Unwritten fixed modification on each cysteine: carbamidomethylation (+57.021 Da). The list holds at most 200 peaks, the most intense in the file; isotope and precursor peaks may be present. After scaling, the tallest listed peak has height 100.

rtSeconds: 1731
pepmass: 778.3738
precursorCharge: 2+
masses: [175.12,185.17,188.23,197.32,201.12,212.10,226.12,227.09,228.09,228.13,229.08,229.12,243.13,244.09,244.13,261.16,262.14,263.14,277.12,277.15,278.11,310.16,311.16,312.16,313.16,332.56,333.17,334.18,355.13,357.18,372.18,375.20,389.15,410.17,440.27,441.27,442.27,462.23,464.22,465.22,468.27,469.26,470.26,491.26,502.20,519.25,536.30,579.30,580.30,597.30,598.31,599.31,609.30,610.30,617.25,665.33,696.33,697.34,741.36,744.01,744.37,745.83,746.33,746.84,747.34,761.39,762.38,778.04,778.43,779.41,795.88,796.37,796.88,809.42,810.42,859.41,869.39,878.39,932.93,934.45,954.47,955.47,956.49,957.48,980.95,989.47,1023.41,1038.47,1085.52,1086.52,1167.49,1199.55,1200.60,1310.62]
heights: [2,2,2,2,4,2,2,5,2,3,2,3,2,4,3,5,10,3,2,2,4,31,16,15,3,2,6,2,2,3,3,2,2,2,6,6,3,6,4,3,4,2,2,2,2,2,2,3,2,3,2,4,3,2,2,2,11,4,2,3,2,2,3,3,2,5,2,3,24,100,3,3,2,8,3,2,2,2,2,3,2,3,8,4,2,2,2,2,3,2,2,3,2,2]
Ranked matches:
- IDQNEFISFSNNK (firm)
Mods: none; Chemical formula: C68H102N18O24; Monoisotopic mass: 1554.7314 Da; Precursor error: +1.0 ppm; Matched intensity: 15%; Bond coverage: 10 of 12; Residues whose order the peaks leave open: I1-D2, N12-K13
Explained peaks: a(2) 201.12 | b(2) 229.12 | y(2)-NH3 244.13 | y(2) 261.16 | b(3) 357.18 | y(3) 375.20 | y(4) 462.23 | y(5) 609.30 | y(6) 696.33 | y(6) 13C 697.34 | y(7) 809.42 | y(8) 956.49 | y(8) 13C 957.48 | y(9) 1085.52 | y(9) 13C 1086.52

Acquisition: Sample conditions: organism: Plasmodium falciparum; strain: NF54; extract: streptavidin pull-down of biotinylated proteins; method: nanoLC-MS/MS Orbitrap Exploris 480 DDA positive mode. Peptides were produced with trypsin as the protease. The data were collected using HCD fragmentation.